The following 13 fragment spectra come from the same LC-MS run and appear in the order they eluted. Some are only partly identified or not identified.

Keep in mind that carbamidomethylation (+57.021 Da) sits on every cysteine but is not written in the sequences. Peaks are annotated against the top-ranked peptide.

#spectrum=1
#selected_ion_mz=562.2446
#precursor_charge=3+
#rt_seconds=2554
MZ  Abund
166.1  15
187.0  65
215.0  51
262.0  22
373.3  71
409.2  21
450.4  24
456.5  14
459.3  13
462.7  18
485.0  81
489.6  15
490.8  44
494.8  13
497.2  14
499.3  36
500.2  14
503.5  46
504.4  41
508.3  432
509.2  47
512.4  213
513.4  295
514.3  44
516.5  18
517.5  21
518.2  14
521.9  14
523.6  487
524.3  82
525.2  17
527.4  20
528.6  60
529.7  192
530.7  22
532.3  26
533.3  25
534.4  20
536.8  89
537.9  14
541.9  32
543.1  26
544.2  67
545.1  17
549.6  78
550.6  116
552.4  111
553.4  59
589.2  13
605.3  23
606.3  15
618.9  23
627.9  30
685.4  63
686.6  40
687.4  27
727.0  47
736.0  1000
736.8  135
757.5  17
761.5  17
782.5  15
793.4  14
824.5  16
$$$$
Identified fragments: y10 2+ = 627.9, y11 2+ +D = 685.4, y12 2+ +T = 736.0, b2 +TL = 215.0, y12-H2O 3+ = 485.0, precursor-H3PO4 3+ = 529.7
Best candidate: TLTDEVNS(ph)PDSDRR
ID confidence: very high, 98%

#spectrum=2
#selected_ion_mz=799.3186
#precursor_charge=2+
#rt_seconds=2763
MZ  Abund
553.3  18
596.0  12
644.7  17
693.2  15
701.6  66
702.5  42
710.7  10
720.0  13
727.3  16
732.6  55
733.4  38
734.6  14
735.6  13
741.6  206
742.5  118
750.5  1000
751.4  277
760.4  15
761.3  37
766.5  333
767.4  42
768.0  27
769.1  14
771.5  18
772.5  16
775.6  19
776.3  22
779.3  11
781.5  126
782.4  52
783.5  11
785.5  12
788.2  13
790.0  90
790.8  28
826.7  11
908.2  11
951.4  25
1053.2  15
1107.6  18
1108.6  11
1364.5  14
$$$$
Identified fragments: b6 = 776.3, precursor-H3PO4 2+ = 750.5, precursor-H2O 2+ = 790.0
Best candidate: S(ph)RS(ph)PSTESQLMSK
ID confidence: low, 40%
Lower-ranked matches: SRS(ph)PSTES(ph)QLMSK (very low, 15%); SRS(ph)PS(ph)TESQLMSK (very low, 5%); SRS(ph)PST(ph)ESQLMSK (very low, 5%)
The fragments leave the site open.

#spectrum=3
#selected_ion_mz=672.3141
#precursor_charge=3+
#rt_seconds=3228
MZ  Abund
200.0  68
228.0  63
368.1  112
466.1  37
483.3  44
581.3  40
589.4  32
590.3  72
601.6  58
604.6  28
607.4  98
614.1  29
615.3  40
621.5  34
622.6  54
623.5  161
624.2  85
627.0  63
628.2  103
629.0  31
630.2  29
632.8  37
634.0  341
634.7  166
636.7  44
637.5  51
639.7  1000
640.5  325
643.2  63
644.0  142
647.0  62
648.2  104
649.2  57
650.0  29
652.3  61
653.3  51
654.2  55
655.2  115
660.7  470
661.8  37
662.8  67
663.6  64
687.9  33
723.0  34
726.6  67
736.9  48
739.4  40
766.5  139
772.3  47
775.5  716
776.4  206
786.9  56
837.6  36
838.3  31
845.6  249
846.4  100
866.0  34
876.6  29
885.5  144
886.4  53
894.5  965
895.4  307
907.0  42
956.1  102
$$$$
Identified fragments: y10 2+ = 589.4, y14 2+ = 775.5, y15 2+ +T(ph) = 866.0, y16 2+ +G = 894.5, y17 3+ +L = 634.7, b4 = 466.1, y6-H3PO4 = 628.2, y14-H2O 2+ = 766.5, y16-H3PO4 2+ = 845.6, y16-H2O 2+ = 885.5, b4-H3PO4 = 368.1, b15-H3PO4 2+ = 786.9, precursor-H3PO4 3+ = 639.7
Best candidate: NLGT(ph)PTSSTPRPSIT(ph)PTK
ID confidence: low, 50%
Lower-ranked matches: NLGT(ph)PTSST(ph)PRPSITPTK (very low, 25%); NLGT(ph)PTSSTPRPS(ph)ITPTK (very low, 10%)
The fragments leave the site open.

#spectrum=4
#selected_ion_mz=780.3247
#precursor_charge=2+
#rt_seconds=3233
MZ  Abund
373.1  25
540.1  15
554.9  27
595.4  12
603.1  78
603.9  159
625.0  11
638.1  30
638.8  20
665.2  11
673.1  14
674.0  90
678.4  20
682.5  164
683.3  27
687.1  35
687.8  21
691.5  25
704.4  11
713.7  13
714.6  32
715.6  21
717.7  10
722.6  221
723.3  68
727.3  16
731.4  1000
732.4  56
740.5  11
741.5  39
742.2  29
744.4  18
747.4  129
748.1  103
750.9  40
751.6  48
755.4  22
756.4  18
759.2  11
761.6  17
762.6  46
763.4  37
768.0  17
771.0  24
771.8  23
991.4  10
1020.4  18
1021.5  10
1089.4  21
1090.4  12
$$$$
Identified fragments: y3 +PTR = 373.1, y9 2+ = 603.9, y11 2+ +AS(ph) = 722.6, y9-H3PO4 2+ = 554.9, y11-H3PO4 2+ = 674.0, b9-H3PO4 = 1089.4, precursor-H3PO4 2+ = 731.4, b9-H3PO4 iso1 = 1090.4
Best candidate: DAS(ph)PINRWS(ph)PTR
ID confidence: high, 95%

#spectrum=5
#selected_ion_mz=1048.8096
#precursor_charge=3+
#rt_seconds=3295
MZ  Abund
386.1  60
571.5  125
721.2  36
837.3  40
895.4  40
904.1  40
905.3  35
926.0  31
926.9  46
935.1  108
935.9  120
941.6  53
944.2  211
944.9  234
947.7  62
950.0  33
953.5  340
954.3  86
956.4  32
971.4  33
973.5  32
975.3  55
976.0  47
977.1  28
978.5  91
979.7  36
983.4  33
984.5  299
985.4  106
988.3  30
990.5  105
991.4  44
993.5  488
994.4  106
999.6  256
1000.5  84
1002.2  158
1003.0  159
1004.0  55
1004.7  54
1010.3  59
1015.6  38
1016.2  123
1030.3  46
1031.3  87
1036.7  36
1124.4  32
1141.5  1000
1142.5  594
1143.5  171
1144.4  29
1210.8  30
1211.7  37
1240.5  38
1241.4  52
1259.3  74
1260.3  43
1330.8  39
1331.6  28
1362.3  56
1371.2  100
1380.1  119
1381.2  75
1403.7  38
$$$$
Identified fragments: y4 = 386.1, y10 = 973.5, y12 +PA = 1141.5, y12 2+ = 571.5, y20 2+ = 978.5, y28 3+ = 935.9, b18-H3PO4 2+ = 904.1, b18-H2O 2+ = 944.2, b19-H2O 2+ = 993.5, b27-H2O 2+ = 1371.2, b10-H2O or y29-H2O 3+ = 990.5, b20-H3PO4 2+ or b19 2+ = 1002.2, precursor-H3PO4 3+ = 1016.2, y12 iso1 = 1142.5
Best candidate: SAT(ph)PATDGRAT(ph)PATEESTVPATQSSALPAAK
ID confidence: very low, 25%
Lower-ranked matches: S(ph)ATPATDGRAT(ph)PATEESTVPATQSSALPAAK (very low, 20%); S(ph)AT(ph)PATDGRATPATEESTVPATQSSALPAAK (very low, 10%); SAT(ph)PAT(ph)DGRATPATEESTVPATQSSALPAAK (very low, 5%)
The fragments leave the site open.

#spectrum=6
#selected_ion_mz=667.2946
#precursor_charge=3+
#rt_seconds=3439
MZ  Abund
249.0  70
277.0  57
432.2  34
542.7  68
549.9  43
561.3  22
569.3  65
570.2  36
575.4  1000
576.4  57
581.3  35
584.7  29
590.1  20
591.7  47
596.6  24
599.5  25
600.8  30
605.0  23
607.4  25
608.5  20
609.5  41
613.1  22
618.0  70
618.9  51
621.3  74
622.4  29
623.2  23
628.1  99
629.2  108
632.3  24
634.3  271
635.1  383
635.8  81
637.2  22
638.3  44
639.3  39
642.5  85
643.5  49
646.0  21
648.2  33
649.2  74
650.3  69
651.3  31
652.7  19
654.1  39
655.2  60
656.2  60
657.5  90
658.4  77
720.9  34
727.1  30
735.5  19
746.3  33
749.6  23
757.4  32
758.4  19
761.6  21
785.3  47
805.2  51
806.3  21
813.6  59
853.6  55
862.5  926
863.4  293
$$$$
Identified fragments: y6 = 746.3, y15 2+ = 862.5, y15 3+ = 575.4, b2 +YL = 277.0, b5 +PEE = 632.3, b11 2+ = 628.1, y4-H3PO4 = 432.2, y5-H3PO4 = 561.3, precursor-H3PO4 3+ = 635.1
Best candidate: YLPEEVAHSDISETSS(ph)R
ID confidence: very low, 35%
Lower-ranked matches: YLPEEVAHSDISETS(ph)SR (very low, 30%); YLPEEVAHSDISET(ph)SSR (very low, 15%); YLPEEVAHSDIS(ph)ETSSR (very low, 15%)
The fragments leave the site open.

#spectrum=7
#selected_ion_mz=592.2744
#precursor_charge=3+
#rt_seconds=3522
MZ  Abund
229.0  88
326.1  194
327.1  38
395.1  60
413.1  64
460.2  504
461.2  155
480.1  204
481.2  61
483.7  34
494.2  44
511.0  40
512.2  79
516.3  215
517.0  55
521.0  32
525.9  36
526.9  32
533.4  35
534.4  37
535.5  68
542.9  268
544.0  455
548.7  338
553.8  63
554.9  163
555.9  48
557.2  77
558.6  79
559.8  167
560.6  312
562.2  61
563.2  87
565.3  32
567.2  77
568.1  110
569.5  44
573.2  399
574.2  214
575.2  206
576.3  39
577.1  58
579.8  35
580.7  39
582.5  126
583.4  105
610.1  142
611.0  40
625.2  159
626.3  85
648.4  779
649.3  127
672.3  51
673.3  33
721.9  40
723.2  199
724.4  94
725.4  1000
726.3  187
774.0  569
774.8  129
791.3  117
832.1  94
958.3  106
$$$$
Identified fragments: y2 +PL = 229.0, y3 +P = 326.1, y5 +PG = 480.1, y10 2+ = 525.9, b9 2+ = 562.2, b11 2+ +GD = 648.4, b14 2+ +PGP = 774.0, b15 3+ +P = 548.7, y11-H3PO4 2+ = 560.6, b14 3+ or b15-H3PO4 3+ = 516.3, b13 2+ or b6 = 725.4, precursor-H3PO4 3+ = 559.8, y5 iso1 = 481.2
Best candidate: RGSQES(ph)ELRGDPGPPL
ID confidence: low, 60%
Lower-ranked matches: RGS(ph)QESELRGDPGPPL (very low, 35%)
The fragments leave the site open.

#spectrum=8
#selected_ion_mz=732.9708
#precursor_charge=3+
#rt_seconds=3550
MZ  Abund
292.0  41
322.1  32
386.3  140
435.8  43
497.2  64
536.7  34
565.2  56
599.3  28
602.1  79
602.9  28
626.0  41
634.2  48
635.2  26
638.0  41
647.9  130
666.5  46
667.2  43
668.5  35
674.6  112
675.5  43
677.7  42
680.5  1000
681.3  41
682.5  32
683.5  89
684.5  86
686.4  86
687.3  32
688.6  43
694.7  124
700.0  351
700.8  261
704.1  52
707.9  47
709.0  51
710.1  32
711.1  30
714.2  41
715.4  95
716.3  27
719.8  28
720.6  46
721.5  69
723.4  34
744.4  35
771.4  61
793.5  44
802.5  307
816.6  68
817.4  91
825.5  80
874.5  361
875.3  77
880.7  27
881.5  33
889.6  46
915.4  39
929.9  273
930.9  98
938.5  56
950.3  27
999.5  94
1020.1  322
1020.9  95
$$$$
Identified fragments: y6 = 771.4, y6 2+ = 386.3, y14 2+ = 874.5, y16 2+ +YQ = 1020.1, y16 3+ = 680.5, b3 +SAY = 322.1, b5 +QD = 565.2, y12-H3PO4 2+ = 686.4, y16-H3PO4 3+ = 647.9, y5 or y16-H2O 3+ = 674.6, precursor-H3PO4 3+ = 700.0
Best candidate: SAYQDYDS(ph)DSDVPEELKR
ID confidence: low, 55%
Lower-ranked matches: SAYQDYDSDS(ph)DVPEELKR (low, 40%)
The fragments leave the site open.

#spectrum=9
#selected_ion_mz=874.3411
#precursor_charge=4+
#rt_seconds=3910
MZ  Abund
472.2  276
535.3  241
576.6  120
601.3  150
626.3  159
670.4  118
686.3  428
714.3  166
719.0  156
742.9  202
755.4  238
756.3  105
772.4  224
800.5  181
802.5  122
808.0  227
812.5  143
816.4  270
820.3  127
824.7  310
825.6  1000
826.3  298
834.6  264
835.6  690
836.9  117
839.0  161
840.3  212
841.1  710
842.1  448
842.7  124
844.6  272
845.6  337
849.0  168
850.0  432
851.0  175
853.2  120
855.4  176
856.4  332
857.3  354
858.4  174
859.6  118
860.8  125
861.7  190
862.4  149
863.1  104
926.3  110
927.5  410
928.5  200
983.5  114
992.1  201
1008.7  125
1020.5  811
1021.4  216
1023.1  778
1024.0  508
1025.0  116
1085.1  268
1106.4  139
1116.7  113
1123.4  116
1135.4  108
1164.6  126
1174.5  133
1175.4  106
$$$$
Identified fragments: y4 = 472.2, y5 +E = 601.3, y6 +L = 714.3, y15 2+ = 927.5, y16 2+ +E = 992.1, y17 2+ +G = 1020.5, y18 2+ +E = 1085.1, y19 2+ +T = 1135.4, b8 = 853.2, b10 +GI = 1023.1, b7-H3PO4 = 626.3, b11-H2O = 1106.4, b16-H3PO4 2+ = 772.4, b17-H2O 2+ = 841.1, b22-H3PO4 2+ = 1164.6, b10 iso1 = 1024.0
Best candidate: GSAES(ph)PDEGITTTEGEGECEQT(ph)PEELEPVEK
ID confidence: moderate, 70%
Lower-ranked matches: GS(ph)AESPDEGITTTEGEGECEQT(ph)PEELEPVEK (very low, 15%)
The fragments leave the site open.

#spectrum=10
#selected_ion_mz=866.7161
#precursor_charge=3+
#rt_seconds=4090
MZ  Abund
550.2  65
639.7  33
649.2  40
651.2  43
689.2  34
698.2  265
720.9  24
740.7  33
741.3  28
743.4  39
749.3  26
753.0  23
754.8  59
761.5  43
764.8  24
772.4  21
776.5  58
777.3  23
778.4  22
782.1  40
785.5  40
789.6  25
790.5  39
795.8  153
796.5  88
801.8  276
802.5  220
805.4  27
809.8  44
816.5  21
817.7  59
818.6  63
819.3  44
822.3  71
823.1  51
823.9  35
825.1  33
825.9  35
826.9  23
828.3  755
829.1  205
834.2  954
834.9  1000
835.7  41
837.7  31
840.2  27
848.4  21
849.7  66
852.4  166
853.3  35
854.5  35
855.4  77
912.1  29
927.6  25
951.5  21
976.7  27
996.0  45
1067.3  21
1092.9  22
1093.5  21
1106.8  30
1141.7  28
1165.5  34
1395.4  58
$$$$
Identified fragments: y8 = 855.4, y17 2+ = 927.6, y18 2+ +H = 996.0, y15-H2O 2+ = 796.5, precursor-H3PO4 3+ = 834.2
Best candidate: S(ph)SS(ph)SVHLMEPQTTVVHNATDGIK
ID confidence: very low, 20%
Lower-ranked matches: S(ph)S(ph)SSVHLMEPQTTVVHNATDGIK (very low, 20%); S(ph)SSS(ph)VHLMEPQTTVVHNATDGIK (very low, 15%); SS(ph)S(ph)SVHLMEPQTTVVHNATDGIK (very low, 10%)
The fragments leave the site open.

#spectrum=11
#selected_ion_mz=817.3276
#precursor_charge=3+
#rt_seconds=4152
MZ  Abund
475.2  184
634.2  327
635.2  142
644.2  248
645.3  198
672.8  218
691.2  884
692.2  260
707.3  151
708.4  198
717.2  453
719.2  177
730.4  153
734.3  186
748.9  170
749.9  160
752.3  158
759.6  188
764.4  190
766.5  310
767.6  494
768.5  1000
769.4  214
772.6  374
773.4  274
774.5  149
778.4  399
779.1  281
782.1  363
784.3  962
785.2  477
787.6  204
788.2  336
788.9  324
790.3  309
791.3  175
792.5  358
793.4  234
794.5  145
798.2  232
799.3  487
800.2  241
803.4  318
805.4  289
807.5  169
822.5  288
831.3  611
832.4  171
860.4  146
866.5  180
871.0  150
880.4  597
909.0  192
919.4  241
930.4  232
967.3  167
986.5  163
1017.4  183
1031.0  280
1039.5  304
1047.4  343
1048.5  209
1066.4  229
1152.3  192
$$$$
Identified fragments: y6 = 634.2, y7 +G = 691.2, y8 +V = 790.3, y9 +E = 919.4, y11 +GA = 1047.4, y15 2+ = 767.6, b13 2+ = 766.5, b15 2+ +EV = 880.4, b16 2+ +G = 909.0, b18 2+ +DE = 1031.0, b19 2+ +A = 1066.4, b21 2+ +GD = 1152.3, b13-H3PO4 2+ = 717.2, b14-H3PO4 2+ = 782.1, b19-H3PO4 2+ = 1017.4, y7 iso1 = 692.2, y8 iso1 = 791.3, y11 iso1 = 1048.5
Best candidate: RDS(ph)LTS(ph)PEDELGAEVGDEAGDK
ID confidence: low, 60%
Lower-ranked matches: RDSLT(ph)S(ph)PEDELGAEVGDEAGDK (very low, 25%); RDS(ph)LT(ph)SPEDELGAEVGDEAGDK (very low, 10%)
The fragments leave the site open.

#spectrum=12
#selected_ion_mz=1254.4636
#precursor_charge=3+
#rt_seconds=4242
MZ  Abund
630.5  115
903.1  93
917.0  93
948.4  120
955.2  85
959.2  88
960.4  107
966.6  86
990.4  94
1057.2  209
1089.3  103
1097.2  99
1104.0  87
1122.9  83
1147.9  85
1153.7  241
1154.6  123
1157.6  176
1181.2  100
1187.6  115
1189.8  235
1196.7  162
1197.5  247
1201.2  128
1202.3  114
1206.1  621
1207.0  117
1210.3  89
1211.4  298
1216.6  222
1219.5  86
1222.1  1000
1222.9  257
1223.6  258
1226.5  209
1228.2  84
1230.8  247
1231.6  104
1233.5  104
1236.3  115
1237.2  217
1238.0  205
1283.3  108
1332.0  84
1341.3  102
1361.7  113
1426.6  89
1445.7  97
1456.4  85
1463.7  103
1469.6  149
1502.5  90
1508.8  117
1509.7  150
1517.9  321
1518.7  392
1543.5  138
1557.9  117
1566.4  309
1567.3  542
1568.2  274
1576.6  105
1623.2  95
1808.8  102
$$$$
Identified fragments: y11 = 1341.3, y12 +D = 1456.4, y18 2+ = 1104.0, y26 2+ = 1566.4, y27 2+ +I = 1623.2, b6 = 630.5, b13 = 1426.6, b17 2+ = 960.4, b19 2+ +EE = 1089.3, b20 2+ +E = 1153.7, b24 2+ = 1361.7, b26 2+ +S(ph)D = 1502.5, y17-H3PO4 2+ = 990.4, y21-H3PO4 2+ = 1233.5, y25 2+ or y26-H3PO4 2+ = 1517.9, precursor-H3PO4 3+ = 1222.1
Best candidate: MAGQEIPEEGREVEEFSEEEDADDS(ph)DDS(ph)EAEK
ID confidence: high, 85%

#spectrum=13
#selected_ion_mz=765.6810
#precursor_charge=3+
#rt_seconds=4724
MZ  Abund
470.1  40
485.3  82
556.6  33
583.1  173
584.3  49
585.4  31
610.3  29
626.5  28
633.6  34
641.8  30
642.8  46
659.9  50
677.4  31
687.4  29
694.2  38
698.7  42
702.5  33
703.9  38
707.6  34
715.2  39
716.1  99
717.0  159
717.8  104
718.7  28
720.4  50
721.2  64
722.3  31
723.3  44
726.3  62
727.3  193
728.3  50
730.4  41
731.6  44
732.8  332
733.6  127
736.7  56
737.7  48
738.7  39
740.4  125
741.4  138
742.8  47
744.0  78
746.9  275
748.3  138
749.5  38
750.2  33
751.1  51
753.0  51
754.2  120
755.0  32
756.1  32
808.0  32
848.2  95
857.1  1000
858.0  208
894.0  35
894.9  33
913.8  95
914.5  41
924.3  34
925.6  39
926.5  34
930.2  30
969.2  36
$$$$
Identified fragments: y6 = 723.3, y17 2+ = 857.1, y18 2+ +I = 913.8, b4 = 470.1, b5 +I = 583.1, b5-H3PO4 = 485.3, precursor-H3PO4 3+ = 732.8, b5 iso1 = 584.3
Best candidate: S(ph)SSQIPEGFGLTSGGSNYSLAR
ID confidence: very low, 35%
Lower-ranked matches: SS(ph)SQIPEGFGLTSGGSNYSLAR (very low, 35%); SSS(ph)QIPEGFGLTSGGSNYSLAR (very low, 20%)
The fragments leave the site open.

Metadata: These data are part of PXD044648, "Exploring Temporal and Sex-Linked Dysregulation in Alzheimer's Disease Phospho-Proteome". Taxon: Mus musculus. Recorded for this sample: material: hippocampus; time: 9 months of age; extract: TiO2-enriched phosphopeptides. Cleavage enzyme: trypsin. Instrument: LTQ Orbitrap Elite; fragmentation: CID. The fragment scans are low resolution (about ±0.5 m/z).